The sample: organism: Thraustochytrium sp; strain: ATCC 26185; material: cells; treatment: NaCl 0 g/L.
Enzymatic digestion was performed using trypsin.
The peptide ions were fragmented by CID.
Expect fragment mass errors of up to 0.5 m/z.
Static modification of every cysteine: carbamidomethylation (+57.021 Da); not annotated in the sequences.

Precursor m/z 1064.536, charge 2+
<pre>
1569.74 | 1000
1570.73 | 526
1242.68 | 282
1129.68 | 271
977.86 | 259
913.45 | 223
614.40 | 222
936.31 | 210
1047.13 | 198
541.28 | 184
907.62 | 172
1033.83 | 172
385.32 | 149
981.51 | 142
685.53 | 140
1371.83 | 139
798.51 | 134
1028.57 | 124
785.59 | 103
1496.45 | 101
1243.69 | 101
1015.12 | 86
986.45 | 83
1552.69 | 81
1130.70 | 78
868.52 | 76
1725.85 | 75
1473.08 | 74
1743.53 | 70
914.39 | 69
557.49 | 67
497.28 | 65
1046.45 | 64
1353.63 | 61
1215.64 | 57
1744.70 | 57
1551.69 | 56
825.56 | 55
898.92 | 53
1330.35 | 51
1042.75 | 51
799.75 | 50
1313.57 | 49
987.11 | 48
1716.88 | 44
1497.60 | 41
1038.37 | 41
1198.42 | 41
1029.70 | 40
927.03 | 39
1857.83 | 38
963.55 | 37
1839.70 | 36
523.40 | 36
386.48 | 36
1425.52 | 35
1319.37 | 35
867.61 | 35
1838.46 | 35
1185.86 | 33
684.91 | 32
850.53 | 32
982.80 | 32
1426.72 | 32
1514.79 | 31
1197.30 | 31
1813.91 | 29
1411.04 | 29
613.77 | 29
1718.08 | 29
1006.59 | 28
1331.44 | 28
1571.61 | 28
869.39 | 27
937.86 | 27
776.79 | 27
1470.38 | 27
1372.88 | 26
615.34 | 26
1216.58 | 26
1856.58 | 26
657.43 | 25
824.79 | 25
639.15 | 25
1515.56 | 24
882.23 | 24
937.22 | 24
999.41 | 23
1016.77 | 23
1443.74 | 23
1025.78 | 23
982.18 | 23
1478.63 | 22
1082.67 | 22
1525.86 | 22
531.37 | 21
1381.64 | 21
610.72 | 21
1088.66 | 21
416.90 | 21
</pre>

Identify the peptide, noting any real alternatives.
VGTGPFPTELTDDLAGGDLPR
Probability: 0.99

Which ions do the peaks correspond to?
y3 = 385.32; y3 isotope = 386.48; a6 = 531.37; b6-H2O = 541.28; y5 = 557.49; y6 = 614.40; y6 isotope = 615.34; y7 = 685.53; y15^2 = 785.59; y8 = 798.51; b9-H2O = 868.52; b9-H2O isotope = 869.39; y17^2 = 907.62; y9 = 913.45; y9 isotope = 914.39; y18^2 = 936.31; b10-H2O = 981.51; y19^2 = 986.45; y20^2 = 1015.12; y10 = 1028.57; y10 isotope = 1029.70; b11-H2O = 1082.67; y11 = 1129.68; y11 isotope = 1130.70; b12 = 1215.64; b12 isotope = 1216.58; y12 = 1242.68; y12 isotope = 1243.69; y13-H2O = 1353.63; y13 = 1371.83; y13 isotope = 1372.88; b14 = 1443.74; b15 = 1514.79; y15 = 1569.74; y15 isotope = 1570.73; y16 = 1716.88; b18-H2O = 1725.85; y17 = 1813.91

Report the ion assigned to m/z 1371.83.
Peak m/z 1371.83 -> y13: the last 13 residues (ELTDDLAGGDLPR), charge 1+.

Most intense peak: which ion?
The peak at m/z 1569.74 comes from y15, that is, the last 15 residues (PTELTDDLAGGDLPR), charge 1+.

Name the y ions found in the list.
y3, y5, y6, y7, y8, y9, y10, y11, y12, y13, y15, y16, y17, y18, y19 and y20.

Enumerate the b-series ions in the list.
b12, b14 and b15.